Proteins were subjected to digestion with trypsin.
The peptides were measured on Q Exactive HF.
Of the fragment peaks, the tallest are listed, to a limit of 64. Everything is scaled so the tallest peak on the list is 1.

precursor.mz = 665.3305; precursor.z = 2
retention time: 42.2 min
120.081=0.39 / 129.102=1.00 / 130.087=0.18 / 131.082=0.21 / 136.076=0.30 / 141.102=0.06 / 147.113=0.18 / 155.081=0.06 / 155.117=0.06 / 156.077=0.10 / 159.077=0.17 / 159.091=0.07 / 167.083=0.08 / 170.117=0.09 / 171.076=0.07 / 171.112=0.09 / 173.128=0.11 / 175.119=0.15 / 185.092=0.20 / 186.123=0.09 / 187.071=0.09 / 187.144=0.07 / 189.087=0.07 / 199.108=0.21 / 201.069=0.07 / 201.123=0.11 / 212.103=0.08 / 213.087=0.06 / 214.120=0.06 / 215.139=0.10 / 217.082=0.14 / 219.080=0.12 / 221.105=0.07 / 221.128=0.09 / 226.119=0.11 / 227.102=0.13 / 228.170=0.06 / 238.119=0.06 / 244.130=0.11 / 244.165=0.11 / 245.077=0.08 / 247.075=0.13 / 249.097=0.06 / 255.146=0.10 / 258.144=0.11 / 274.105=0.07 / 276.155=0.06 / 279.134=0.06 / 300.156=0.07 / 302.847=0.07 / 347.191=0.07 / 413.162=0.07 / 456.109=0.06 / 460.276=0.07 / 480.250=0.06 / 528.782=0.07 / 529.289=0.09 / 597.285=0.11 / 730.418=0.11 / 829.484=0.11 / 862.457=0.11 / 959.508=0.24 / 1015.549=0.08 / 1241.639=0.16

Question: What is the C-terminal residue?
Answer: Lysine, i.e. K.

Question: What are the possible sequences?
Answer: {"SADPPSISDIAEK": "99%"}

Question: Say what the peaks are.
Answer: [(147.113, "y1 +K"), (276.155, "y2 +E"), (347.191, "y3 +A"), (460.276, "y4 +I"), (862.457, "y8"), (959.508, "y9 +P"), (480.250, "y9++"), (528.782, "y10++ +P"), (159.077, "b2 +SA"), (274.105, "b3 +D"), (129.102, "y1-H2O"), (130.087, "y1-NH3"), (258.144, "y2-H2O"), (131.082, "a2"), (300.156, "int DIA"), (597.285, "int PPSISD"), (529.289, "y10++ isotope")]

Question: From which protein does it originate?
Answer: Pyroglutamyl peptidase type I, putative (AFUA_6G08155, A4D9P5, Aspergillus fumigatus), residues 173 to 185.